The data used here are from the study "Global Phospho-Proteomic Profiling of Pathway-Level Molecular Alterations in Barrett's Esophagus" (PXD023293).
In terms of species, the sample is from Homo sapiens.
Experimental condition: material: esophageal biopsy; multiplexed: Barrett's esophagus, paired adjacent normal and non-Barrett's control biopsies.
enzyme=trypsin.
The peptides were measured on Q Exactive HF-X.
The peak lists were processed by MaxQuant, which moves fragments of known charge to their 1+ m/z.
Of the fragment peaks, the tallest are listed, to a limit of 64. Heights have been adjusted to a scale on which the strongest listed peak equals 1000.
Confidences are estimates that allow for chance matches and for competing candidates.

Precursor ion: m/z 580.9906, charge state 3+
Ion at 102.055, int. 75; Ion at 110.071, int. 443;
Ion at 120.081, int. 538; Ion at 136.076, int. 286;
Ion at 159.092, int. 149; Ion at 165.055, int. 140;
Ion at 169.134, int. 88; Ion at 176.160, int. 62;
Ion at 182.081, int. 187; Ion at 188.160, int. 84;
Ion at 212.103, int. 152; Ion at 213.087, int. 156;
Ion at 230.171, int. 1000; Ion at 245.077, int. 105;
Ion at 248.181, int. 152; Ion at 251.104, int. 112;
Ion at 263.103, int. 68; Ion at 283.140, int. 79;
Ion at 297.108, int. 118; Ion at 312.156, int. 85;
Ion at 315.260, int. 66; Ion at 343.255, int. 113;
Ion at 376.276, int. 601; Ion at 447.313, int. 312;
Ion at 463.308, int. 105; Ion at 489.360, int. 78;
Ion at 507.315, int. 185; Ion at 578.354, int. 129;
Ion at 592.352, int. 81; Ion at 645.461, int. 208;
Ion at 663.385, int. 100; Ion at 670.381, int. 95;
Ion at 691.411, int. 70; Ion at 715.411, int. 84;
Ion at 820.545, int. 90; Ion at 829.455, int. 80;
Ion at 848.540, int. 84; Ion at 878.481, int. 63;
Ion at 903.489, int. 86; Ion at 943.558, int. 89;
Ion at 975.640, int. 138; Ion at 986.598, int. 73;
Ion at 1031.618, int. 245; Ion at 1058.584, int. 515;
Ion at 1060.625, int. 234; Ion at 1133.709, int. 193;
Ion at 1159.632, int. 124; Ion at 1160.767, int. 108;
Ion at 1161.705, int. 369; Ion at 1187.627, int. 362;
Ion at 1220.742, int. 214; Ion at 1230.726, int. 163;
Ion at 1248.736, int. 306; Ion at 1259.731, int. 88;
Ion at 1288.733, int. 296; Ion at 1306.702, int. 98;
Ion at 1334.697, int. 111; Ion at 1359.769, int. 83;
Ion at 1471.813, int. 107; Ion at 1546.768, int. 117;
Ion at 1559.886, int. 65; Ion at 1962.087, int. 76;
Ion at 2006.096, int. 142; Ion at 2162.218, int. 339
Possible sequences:
1) [TMT6plex]-IFQK[TMT6plex]GESPVDY 0.99
Mods: a TMT 6/10/11-plex tag on the N-terminus and a TMT 6/10/11-plex tag on K4
Chemical formula: C75[13C]8H127N15[15N]2O23
Mass error: -0.0 ppm
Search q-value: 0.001
Protein's organism: Homo sapiens
Order not fixed by the main ion series: F2-K4, G5-E6, P8-V9
Identified fragments:
Ion at 102.055, int. 75 "imm(E)"; Ion at 110.071, int. 443 "?";
Ion at 120.081, int. 538 "imm(F)"; Ion at 136.076, int. 286 "imm(Y)";
Ion at 159.092, int. 149 "?"; Ion at 165.055, int. 140 "?";
Ion at 169.134, int. 88 "?"; Ion at 176.160, int. 62 "?";
Ion at 182.081, int. 187 "y1+"; Ion at 188.160, int. 84 "?";
Ion at 212.103, int. 152 "?"; Ion at 213.087, int. 156 "?";
Ion at 230.171, int. 1000 "intact tag"; Ion at 245.077, int. 105 "?";
Ion at 248.181, int. 152 "?"; Ion at 251.104, int. 112 "?";
Ion at 263.103, int. 68 "?"; Ion at 283.140, int. 79 "?";
Ion at 297.108, int. 118 "y2+"; Ion at 312.156, int. 85 "internal PVD";
Ion at 315.260, int. 66 "a1+"; Ion at 343.255, int. 113 "b1+";
Ion at 376.276, int. 601 "?"; Ion at 447.313, int. 312 "?";
Ion at 463.308, int. 105 "?"; Ion at 489.360, int. 78 "?";
Ion at 507.315, int. 185 "?"; Ion at 578.354, int. 129 "?";
Ion at 592.352, int. 81 "?"; Ion at 645.461, int. 208 "?";
Ion at 663.385, int. 100 "?"; Ion at 670.381, int. 95 "?";
Ion at 691.411, int. 70 "?"; Ion at 715.411, int. 84 "?";
Ion at 820.545, int. 90 "?"; Ion at 829.455, int. 80 "?";
Ion at 848.540, int. 84 "?"; Ion at 878.481, int. 63 "?";
Ion at 903.489, int. 86 "?"; Ion at 943.558, int. 89 "?";
Ion at 975.640, int. 138 "b4+"; Ion at 986.598, int. 73 "?";
Ion at 1031.618, int. 245 "?"; Ion at 1058.584, int. 515 "?";
Ion at 1060.625, int. 234 "?"; Ion at 1133.709, int. 193 "a6+";
Ion at 1159.632, int. 124 "?"; Ion at 1160.767, int. 108 "?";
Ion at 1161.705, int. 369 "b6+"; Ion at 1187.627, int. 362 "?";
Ion at 1220.742, int. 214 "a7+"; Ion at 1230.726, int. 163 "b7-H2O+";
Ion at 1248.736, int. 306 "b7+"; Ion at 1259.731, int. 88 "?";
Ion at 1288.733, int. 296 "?"; Ion at 1306.702, int. 98 "?";
Ion at 1334.697, int. 111 "?"; Ion at 1359.769, int. 83 "?";
Ion at 1471.813, int. 107 "?"; Ion at 1546.768, int. 117 "?";
Ion at 1559.886, int. 65 "b10+"; Ion at 1962.087, int. 76 "?";
Ion at 2006.096, int. 142 "?"; Ion at 2162.218, int. 339 "?"